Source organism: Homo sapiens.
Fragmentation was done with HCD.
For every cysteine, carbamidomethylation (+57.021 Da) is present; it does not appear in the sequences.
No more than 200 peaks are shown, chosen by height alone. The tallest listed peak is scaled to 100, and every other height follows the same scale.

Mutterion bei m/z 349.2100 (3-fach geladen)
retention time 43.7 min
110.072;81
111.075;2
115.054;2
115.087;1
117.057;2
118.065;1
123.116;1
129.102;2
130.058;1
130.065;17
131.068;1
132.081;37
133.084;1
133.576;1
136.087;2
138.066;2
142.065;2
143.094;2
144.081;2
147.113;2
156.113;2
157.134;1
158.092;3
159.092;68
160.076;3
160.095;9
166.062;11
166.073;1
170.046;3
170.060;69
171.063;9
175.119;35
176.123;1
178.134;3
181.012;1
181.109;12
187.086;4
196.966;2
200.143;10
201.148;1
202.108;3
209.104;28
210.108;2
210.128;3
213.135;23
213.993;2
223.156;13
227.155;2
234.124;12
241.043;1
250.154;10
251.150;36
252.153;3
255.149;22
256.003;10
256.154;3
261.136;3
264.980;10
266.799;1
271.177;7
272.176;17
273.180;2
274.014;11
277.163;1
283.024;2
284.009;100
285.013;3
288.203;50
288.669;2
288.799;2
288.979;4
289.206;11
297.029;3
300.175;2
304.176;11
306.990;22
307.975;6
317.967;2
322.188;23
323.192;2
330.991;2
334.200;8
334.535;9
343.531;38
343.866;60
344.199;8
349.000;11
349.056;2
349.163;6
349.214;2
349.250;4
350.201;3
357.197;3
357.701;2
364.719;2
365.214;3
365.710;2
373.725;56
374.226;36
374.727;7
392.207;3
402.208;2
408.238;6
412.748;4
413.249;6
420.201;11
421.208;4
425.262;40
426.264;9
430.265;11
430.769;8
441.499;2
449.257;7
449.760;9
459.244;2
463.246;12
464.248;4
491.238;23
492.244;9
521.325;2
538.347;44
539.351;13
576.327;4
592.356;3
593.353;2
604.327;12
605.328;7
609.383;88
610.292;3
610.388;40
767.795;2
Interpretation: WLHALHLR [good, 90%]
PTMs: none; Theoretical neutral mass: 1044.5981 Da; Mass error: +9.6 ppm; Bonds covered: 7 of 7; Protein: Protein fem-1 homolog B (FEM1B, Q9UK73); Protein positions: 367-374; Stretches of unproven order: none
Ions assigned: 175.119 y1, 288.203 y2, 425.262 y3, 213.135 y3^2, 538.347 y4, 609.383 y5, 373.725 y6^2, 430.265 y7^2, 158.092 y1-NH3, 271.177 y2-NH3, 408.238 y3-NH3, 521.325 y4-NH3, 592.356 y5-NH3, 365.214 y6-NH3^2, 272.176 a2, 343.531 precursor-NH3^3, 181.109 internal HA-CO, 209.104 internal HA, 223.156 internal LH-CO, 251.150 internal LH, 322.188 internal LHA, 459.244 internal HALH, 110.072 imm H, 159.092 imm W, 111.075 imm H 13C, 160.095 imm W 13C, 176.123 y1 13C, 210.108 internal HA 13C, 252.153 internal LH 13C, 273.180 a2 13C, 323.192 internal LHA 13C, 374.226 y6^2 13C, 374.727 y6^2 13C2, 426.264 y3 13C, 430.769 y7^2 13C, 539.351 y4 13C, 610.388 y5 13C